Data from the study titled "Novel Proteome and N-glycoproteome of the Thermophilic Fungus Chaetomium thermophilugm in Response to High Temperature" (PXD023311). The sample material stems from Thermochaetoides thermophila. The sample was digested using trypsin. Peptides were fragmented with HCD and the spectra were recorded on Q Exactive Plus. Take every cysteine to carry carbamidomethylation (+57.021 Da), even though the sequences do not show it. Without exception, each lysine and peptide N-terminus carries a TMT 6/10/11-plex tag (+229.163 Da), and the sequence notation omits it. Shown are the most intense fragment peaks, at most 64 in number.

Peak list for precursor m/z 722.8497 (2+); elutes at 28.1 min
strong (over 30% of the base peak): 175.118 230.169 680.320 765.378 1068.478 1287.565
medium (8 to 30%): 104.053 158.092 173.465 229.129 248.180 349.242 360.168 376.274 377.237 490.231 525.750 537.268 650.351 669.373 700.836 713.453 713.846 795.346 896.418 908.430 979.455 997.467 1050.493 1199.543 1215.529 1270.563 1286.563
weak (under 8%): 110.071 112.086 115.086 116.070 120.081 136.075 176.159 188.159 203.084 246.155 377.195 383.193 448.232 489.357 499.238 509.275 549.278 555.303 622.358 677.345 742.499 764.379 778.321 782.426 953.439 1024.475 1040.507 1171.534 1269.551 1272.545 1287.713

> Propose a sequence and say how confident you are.
FCIDMTAMAR
Confidence in the match: very high, 99%

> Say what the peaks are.
- M immonium, 104.053
- R-NH3 immonium, 112.086
- F immonium, 120.081
- y1-NH3, 158.092
- y1, 175.118
- int AM, 203.084
- y2-NH3, 229.129
- tag ion, 230.169
- y2, 246.155
- a1, 349.242
- y3-NH3, 360.168
- y3, 377.195
- b1, 377.237
- y4, 448.232
- a2, 509.275
- b2, 537.268
- y5, 549.278
- a3, 622.358
- b3, 650.351
- y6, 680.320
- parent-H2O 2+, 713.846
- b4, 765.378
- y7-NH3, 778.321
- y7, 795.346
- b5, 896.418
- y8, 908.430
- b6-H2O, 979.455
- b6, 997.467
- b7-H2O, 1050.493
- b8, 1199.543

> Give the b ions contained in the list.
b1, b2, b3, b4, b5, b6 and b8.

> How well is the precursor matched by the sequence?
Referenced to the computed m/z of 722.8511, the error is -1.9 ppm.

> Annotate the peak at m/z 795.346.
At m/z 795.346 the ion is y7, which denotes the last 7 residues (DMTAMAR), charge 1+.